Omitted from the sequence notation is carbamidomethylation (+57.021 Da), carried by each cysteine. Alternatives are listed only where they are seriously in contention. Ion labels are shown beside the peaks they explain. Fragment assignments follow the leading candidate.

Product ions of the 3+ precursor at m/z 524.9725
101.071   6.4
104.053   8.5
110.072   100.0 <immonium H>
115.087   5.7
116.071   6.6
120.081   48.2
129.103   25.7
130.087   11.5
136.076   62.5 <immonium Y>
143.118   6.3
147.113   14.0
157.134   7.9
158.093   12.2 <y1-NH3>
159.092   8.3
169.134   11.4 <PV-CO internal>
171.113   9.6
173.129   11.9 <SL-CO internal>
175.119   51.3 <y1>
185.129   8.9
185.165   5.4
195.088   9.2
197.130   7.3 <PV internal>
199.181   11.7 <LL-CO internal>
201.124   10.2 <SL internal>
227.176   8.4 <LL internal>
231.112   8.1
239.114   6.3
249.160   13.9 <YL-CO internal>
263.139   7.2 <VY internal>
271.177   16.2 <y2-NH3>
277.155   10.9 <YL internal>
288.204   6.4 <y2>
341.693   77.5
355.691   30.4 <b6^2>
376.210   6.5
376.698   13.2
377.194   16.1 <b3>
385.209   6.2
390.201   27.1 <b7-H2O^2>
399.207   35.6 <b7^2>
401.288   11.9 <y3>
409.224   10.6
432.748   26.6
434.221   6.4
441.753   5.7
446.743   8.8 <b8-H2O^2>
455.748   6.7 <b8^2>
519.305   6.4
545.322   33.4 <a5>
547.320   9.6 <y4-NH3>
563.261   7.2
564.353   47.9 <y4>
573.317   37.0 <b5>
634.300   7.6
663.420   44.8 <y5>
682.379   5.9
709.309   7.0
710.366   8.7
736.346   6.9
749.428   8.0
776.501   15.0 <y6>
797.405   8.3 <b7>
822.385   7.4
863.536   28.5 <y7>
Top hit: YGRPVHSLVYLLR (confidence 0.99)
Mods: none
Molecular formula: C74H117N21O17
Mass error: +1.3 ppm
Intensity explained: 63%
Backbone bonds with an ion: 9 of 12
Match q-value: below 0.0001
Protein's organism: Neurospora crassa
Precursor neutral mass: 1571.896 Da
Order not fixed by the main ion series: Y1-R3, P4-V5

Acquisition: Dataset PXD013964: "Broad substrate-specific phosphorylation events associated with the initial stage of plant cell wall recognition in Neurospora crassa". organism=Neurospora crassa. Experimental condition: strain: FGSC 2489; genotype: wild type; medium: Vogel's salts, pre-grown on 2% sucrose; treatment: cellobiose; dose: 0.5%; time: 2 minute. Proteins were cut into peptides with trypsin. The spectra were recorded on Q Exactive.